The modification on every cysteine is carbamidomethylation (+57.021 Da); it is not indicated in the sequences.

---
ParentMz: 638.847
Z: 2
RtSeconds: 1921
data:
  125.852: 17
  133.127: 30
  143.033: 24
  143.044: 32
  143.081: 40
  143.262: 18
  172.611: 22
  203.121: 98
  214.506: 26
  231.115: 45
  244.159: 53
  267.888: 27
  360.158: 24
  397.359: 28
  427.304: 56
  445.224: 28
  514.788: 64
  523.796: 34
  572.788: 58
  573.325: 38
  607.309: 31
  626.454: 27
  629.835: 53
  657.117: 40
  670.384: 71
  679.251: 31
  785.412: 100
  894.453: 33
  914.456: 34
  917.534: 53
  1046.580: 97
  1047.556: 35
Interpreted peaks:
| m/z | ion |
|---|---|
| 133.13 | y1-H2O |
| 203.12 | a2 |
| 231.12 | b2 |
| 360.16 | b3 |
| 427.30 | y4 |
| 514.79 | y9-H2O 2+ |
| 523.80 | y9 2+ |
| 573.33 | y10 2+ |
| 607.31 | b5 |
| 629.84 | parent-H2O 2+ |
| 670.38 | y6 |
| 785.41 | y7 |
| 917.53 | y8 |
| 1046.58 | y9 |
ID: MVEK[+4.0251]DQDGGR[+6.0201]K[+4.0251]
Estimated confidence: 0.99
Modifications: a SILAC label on K4, a heavy SILAC label on R10 and a SILAC label on K11
Elemental formula: C44[13C]6H79[2H]8N17O19S
Monoisotopic mass: 1275.6788 Da
Cleavages seen: 6 of 10
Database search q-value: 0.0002
Protein: Small ribosomal subunit protein eS19 (RPS19, P39019)
Precursor neutral mass: 1275.679 Da

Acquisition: Sample source (organism): Homo sapiens. The protease used was trypsin. The spectra come from Orbitrap Fusion, and fragmentation was by HCD.